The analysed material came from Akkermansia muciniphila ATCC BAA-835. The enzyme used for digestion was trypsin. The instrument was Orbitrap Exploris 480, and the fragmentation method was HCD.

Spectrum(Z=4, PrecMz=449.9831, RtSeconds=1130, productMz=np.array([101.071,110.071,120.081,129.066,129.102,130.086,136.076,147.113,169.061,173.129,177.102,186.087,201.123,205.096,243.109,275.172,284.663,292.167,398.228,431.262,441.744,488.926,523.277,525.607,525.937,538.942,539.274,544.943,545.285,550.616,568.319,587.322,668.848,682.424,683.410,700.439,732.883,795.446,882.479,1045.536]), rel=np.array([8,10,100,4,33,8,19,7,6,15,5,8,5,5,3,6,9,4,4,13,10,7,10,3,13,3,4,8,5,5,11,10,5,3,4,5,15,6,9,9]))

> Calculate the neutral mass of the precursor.
With 1.00728 as the proton mass, (m/z − 1.00728) × 4 = 1795.903 Da.

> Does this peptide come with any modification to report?
No, none.

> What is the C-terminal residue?
The residue is lysine (K).

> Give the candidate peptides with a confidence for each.
FGQGAYKYSGGLHGVGAK
Conf.: 99%

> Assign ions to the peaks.
101.07 -> imm(Q), 110.07 -> imm(H), 120.08 -> imm(F), 129.07 -> int GA, 129.10 -> y1-H2O, 130.09 -> y1-NH3, 136.08 -> imm(Y), 147.11 -> y1, 177.10 -> a2, 186.09 -> int GQ, 201.12 -> y2-NH3, 205.10 -> b2, 243.11 -> int GQG, 275.17 -> y3, 284.66 -> y6 2+, 292.17 -> int YK, 398.23 -> y9 2+, 431.26 -> y5, 441.74 -> y10 2+, 488.93 -> y15 3+, 523.28 -> y11 2+, 550.62 -> y17 3+, 568.32 -> y6, 587.32 -> y12 2+, 668.85 -> y13 2+, 732.88 -> y15 2+, 795.45 -> y9, 882.48 -> y10, 1045.54 -> y11

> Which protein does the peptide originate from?
DNA gyrase subunit B (gyrB, B2URM5), residues 119 to 136.